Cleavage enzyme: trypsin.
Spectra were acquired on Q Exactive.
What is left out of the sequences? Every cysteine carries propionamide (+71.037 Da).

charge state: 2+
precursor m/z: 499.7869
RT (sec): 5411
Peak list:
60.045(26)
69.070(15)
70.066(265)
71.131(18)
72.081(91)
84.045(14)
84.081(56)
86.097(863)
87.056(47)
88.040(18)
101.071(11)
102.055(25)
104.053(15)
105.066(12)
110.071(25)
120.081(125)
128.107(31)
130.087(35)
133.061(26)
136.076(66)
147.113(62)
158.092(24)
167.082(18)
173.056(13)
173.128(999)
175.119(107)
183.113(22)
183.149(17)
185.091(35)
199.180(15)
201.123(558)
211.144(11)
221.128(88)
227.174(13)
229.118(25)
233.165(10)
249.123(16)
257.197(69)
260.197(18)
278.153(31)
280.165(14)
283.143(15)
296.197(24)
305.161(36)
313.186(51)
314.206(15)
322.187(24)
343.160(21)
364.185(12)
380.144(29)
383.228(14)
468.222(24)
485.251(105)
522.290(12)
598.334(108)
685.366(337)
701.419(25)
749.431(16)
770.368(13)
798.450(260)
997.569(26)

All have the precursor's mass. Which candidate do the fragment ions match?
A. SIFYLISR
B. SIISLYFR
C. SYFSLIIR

The peptide is SIISLYFR (B).

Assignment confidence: confident, 99%
Assigned peaks:
173.128  a2
86.097  immonium L/I
201.123  b2
685.366  y5
798.450  y6
120.081  immonium F
598.334  y4
175.119  y1
485.251  y3
136.076  immonium Y
305.161  y2-NH3
60.045  a1
296.197  b3-H2O
322.187  y2
468.222  y3-NH3
158.092  y1-NH3
183.113  b2-H2O
199.180  int(II-CO)
314.206  b3
383.228  b4-H2O
227.174  int(II)
364.185  int(SLY)